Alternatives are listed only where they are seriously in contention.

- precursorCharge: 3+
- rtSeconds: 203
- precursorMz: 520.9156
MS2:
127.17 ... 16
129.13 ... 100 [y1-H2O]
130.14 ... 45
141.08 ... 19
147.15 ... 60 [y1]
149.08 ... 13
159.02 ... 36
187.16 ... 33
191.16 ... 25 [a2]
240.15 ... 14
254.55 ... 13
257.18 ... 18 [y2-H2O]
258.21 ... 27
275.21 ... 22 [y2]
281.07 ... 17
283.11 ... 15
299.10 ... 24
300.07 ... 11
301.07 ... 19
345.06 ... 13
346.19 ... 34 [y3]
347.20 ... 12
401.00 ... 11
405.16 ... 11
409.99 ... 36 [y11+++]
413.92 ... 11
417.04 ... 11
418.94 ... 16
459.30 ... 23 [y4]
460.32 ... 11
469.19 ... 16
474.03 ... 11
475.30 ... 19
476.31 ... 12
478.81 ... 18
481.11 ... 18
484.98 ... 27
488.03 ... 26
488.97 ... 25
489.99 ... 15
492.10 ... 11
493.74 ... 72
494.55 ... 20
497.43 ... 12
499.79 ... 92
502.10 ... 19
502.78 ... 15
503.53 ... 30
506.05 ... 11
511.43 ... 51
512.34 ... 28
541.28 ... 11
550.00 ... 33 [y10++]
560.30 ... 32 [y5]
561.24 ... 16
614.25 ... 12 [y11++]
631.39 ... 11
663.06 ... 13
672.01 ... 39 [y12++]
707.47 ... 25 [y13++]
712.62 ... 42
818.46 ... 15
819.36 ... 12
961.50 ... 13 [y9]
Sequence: M[Oxidation]ADEHGTDKTIAQK
Match confidence: 99%
Modified residues: oxidation on M1
Formula: C63H105N19O25S
Monoisotopic mass: 1559.7250 Da
Share of listed intensity explained: 31%
Bonds covered: 10 of 13
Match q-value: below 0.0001
Species: Escherichia coli
Measured neutral mass: 1559.725 Da

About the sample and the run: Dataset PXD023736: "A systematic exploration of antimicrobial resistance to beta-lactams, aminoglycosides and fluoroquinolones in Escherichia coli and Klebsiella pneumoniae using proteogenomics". Source species: Escherichia coli. Sample details: material: cell pellet; medium: Mueller-Hinton II broth; time: overnight culture. The digest was prepared with trypsin. Setup: Orbitrap Fusion Lumos, HCD. Fragments were measured at unit resolution, so match them within 0.5 m/z.